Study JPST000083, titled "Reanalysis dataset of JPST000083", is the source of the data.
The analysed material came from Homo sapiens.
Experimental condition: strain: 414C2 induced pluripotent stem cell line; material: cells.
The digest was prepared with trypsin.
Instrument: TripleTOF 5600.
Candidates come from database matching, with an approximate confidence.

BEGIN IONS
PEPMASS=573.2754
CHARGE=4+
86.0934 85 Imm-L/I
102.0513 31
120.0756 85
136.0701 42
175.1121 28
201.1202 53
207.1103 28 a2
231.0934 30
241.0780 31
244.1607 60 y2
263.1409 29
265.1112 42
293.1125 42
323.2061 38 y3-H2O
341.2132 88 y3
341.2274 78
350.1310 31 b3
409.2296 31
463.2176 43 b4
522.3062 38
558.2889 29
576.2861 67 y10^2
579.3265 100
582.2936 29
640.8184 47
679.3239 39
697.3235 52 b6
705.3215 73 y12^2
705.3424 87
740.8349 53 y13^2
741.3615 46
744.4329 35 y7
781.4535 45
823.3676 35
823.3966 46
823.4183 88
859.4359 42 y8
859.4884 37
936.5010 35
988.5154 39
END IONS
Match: FSDLFSLAEEYEDSSTKPPK (very strong)
Mass error: +1.6 ppm; Bonds covered: 10 of 19; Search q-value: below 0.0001; Taxon: Homo sapiens